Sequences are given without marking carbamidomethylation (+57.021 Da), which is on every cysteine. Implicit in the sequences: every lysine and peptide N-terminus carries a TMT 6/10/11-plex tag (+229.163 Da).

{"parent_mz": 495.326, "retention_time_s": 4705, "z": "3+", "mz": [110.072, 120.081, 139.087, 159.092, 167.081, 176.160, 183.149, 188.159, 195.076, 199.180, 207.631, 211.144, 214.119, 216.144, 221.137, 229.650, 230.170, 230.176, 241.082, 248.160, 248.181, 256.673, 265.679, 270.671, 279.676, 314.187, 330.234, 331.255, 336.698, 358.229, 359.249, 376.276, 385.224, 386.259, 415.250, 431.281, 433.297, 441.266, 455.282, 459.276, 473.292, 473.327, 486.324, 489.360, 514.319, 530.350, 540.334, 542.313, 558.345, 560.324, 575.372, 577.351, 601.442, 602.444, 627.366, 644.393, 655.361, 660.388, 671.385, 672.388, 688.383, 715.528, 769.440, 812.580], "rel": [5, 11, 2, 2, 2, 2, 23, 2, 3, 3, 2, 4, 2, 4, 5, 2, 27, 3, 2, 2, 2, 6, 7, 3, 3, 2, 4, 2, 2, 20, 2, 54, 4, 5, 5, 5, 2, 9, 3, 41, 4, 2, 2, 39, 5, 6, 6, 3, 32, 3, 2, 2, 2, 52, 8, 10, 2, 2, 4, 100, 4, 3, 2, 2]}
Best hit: QTVNPILIK (very high, 99%)
Mods: only the fixed ones
Chemical formula: C63[13C]8H124N14[15N]2O17
Calculated mass: 1482.9539 Da
Explained intensity: 76%
Bonds covered: 8 of 8
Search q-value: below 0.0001
Organism: Homo sapiens
Fragment matches:
- b4+, 672.388
- y1+, 376.276
- y3+, 602.444
- b2+, 459.276
- y2+, 489.360
- b3+, 558.345
- cleaved tag, 230.170
- int. PI-CO, 183.149
- b1+, 358.229
- a4+, 644.393
- b2-H2O+, 441.266
- a3+, 530.350
- b3-H2O+, 540.334
- a2+, 431.281
- int. PI, 211.144
- a1+, 330.234
- y4+, 715.528
- b4-NH3+, 655.361
- y1-NH3+, 359.249
- b5+, 769.440
- int. VN, 214.119
- y5+, 812.580

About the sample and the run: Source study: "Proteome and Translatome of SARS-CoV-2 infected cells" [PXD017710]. This sample is of Homo sapiens origin. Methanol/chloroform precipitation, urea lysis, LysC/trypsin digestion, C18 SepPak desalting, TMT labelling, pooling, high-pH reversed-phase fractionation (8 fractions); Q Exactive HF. Sample details: run type: fraction series; material: cells; fraction: 7. The digest was prepared with trypsin. Data were collected with HCD fragmentation on Q Exactive HF.